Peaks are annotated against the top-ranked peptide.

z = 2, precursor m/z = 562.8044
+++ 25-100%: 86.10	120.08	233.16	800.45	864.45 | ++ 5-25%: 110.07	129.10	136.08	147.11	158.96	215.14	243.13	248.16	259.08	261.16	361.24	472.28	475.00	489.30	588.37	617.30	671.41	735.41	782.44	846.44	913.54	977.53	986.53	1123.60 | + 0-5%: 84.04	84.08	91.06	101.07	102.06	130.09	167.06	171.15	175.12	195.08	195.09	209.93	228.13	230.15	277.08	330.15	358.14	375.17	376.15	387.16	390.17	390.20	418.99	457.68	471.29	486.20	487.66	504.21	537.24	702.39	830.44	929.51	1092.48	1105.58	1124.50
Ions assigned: 147.11 y1 +K, 248.16 y2 +T, 361.24 y3 +L, 489.30 y4 +Q, 588.37 y5 +V, 735.41 y6 +M[Oxidation], 864.45 y7 +E, 977.53 y8 +I, 261.16 b2 +FI, 390.20 b3 +E, 537.24 b4 +M[Oxidation], 129.10 y1-H2O, 130.09 y1-NH3, 230.15 y2-H2O, 471.29 y4-H2O, 472.28 y4-NH3, 671.41 y6-CH4SO, 800.45 y7-CH4SO, 846.44 y7-H2O, 913.54 y8-CH4SO, 233.16 a2, 215.14 internal-LT, 228.13 internal-VQ, 243.13 internal-IE, 259.08 internal-EM[Oxidation]-H2O, 277.08 internal-EM[Oxidation], 358.14 internal-EM[Oxidation]V-H2O, 375.17 internal-M[Oxidation]VQ, 376.15 internal-EM[Oxidation]V, 390.17 internal-IEM[Oxidation], 504.21 internal-EM[Oxidation]VQ, 84.04 imm(E-H2O), 84.08 imm(K-NH3), 86.10 imm(L/I), 101.07 imm(Q), 102.06 imm(E), 120.08 imm(F)
Putative peptide: FIEM[Oxidation]VQLTK (very strong, 99%)
Modified residues: oxidation on M4; Molecular formula: C51H85N11O15S; Theoretical neutral mass: 1123.5947 Da; Error: -0.4 ppm; From protein: ABC uptake transporter, ATP-binding protein (NVIE_024160, A0A060HT69)

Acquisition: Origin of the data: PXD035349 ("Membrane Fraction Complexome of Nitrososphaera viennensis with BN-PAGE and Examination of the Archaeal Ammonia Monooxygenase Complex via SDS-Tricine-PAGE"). Derived from Nitrososphaera viennensis EN76. Experimental condition: strain: EN76; material: membrane fraction; medium: freshwater medium with ammonium chloride and pyruvate; setting: continuous bioreactor culture; extract: n-dodecyl-beta-D-maltoside solubilised membrane proteins, gel bands. Protein cleavage by trypsin. MS/MS acquired on Q Exactive HF. Fragment peaks have been charge-reduced to 1+ wherever their charge could be determined.